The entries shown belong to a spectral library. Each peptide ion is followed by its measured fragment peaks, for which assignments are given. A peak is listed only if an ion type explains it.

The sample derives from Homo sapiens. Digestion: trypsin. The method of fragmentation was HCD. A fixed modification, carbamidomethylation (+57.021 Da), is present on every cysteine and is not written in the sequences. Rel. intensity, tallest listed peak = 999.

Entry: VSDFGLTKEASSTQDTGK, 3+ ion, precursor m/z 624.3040
    m/z=120.081, I=26 "imm F"
    m/z=129.102, I=59 "y1-H2O"
    m/z=130.086, I=27 "y1-NH3"
    m/z=147.113, I=15 "y1"
    m/z=159.113, I=202 "a2"
    m/z=187.107, I=299 "b2"
    m/z=204.134, I=28 "y2"
    m/z=230.150, I=33 "int TK"
    m/z=284.123, I=106 "b3-H2O"
    m/z=302.134, I=194 "b3"
    m/z=305.181, I=89 "y3"
    m/z=316.151, I=47 "y6-H2O 2+"
    m/z=325.163, I=19 "y6 2+"
    m/z=368.676, I=29 "y7 2+"
    m/z=407.156, I=26 "int SDFG"
    m/z=412.195, I=21 "y8 2+"
    m/z=420.208, I=42 "y4"
    m/z=421.208, I=116 "a4"
    m/z=449.202, I=48 "b4"
    m/z=489.250, I=43 "b9 2+"
    m/z=506.227, I=25 "b5"
    m/z=515.762, I=10 "b10-H2O 2+"
    m/z=524.768, I=74 "b10 2+"
    m/z=531.240, I=17 "y5-NH3"
    m/z=548.265, I=74 "y5"
    m/z=559.280, I=18 "b11-H2O 2+"
    m/z=568.284, I=25 "b11 2+"
    m/z=576.279, I=57 "y11 2+"
    m/z=618.301, I=159 "precursor-H2O 3+"
    m/z=626.804, I=185 "y12 2+"
    m/z=649.313, I=113 "y6"
    m/z=683.344, I=85 "y13 2+"
    m/z=702.853, I=37 "y14-H2O 2+"
    m/z=703.347, I=40 "y14-NH3 2+"
    m/z=711.856, I=596 "y14 2+"
    m/z=720.354, I=19 "b7"
    m/z=736.345, I=148 "y7"
    m/z=776.389, I=42 "y15-H2O 2+"
    m/z=785.390, I=406 "y15 2+"
    m/z=823.377, I=239 "y8"
    m/z=833.895, I=71 "y16-H2O 2+"
    m/z=842.903, I=990 "y16 2+"
    m/z=848.453, I=22 "b8"
    m/z=877.413, I=131 "y17-H2O 2+"
    m/z=886.420, I=999 "y17 2+"
    m/z=894.414, I=90 "y9"
    m/z=977.488, I=46 "b9"
    m/z=1023.458, I=90 "y10"
    m/z=1048.532, I=35 "b10"
    m/z=1135.563, I=18 "b11"
    m/z=1151.553, I=18 "y11"
    m/z=1252.601, I=19 "y12"
P(correct): 0.99

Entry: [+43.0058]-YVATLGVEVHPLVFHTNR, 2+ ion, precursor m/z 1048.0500
    m/z=120.081, I=126 "imm F"
    m/z=136.076, I=107 "imm Y"
    m/z=175.119, I=114 "y1"
    m/z=179.080, I=83 "a1"
    m/z=207.076, I=263 "b1"
    m/z=215.139, I=48 "int TL"
    m/z=216.097, I=85 "int TN"
    m/z=254.150, I=68 "int VAT-H2O"
    m/z=272.162, I=55 "int VAT"
    m/z=306.145, I=434 "b2"
    m/z=353.157, I=107 "int HTN"
    m/z=371.229, I=63 "int TLGV"
    m/z=377.181, I=355 "b3"
    m/z=390.208, I=78 "y3"
    m/z=460.219, I=425 "b4-H2O"
    m/z=478.230, I=217 "b4"
    m/z=527.268, I=129 "y4"
    m/z=573.300, I=318 "b5-H2O"
    m/z=591.316, I=77 "b5"
    m/z=648.335, I=262 "b6"
    m/z=674.337, I=279 "y5"
    m/z=747.401, I=100 "b7"
    m/z=752.897, I=89 "y13 2+"
    m/z=773.403, I=94 "y6"
    m/z=809.443, I=81 "y14 2+"
    m/z=859.969, I=63 "y15 2+"
    m/z=860.472, I=106 "y15 2+ 13C"
    m/z=895.485, I=116 "y16 2+"
    m/z=945.015, I=75 "y17 2+"
    m/z=966.507, I=63 "y8-NH3"
    m/z=983.542, I=999 "y8"
    m/z=1039.052, I=51 "precursor-H2O 2+"
    m/z=1039.553, I=100 "precursor-NH3 2+"
    m/z=1103.573, I=52 "y9-NH3"
    m/z=1112.562, I=99 "b10"
    m/z=1120.601, I=597 "y9"
    m/z=1219.667, I=272 "y10"
    m/z=1348.708, I=369 "y11"
    m/z=1447.779, I=95 "y12"
    m/z=1487.776, I=52 "y13-NH3"
    m/z=1504.800, I=591 "y13"
    m/z=1617.880, I=161 "y14"
    m/z=1789.984, I=75 "y16"
P(correct): 0.99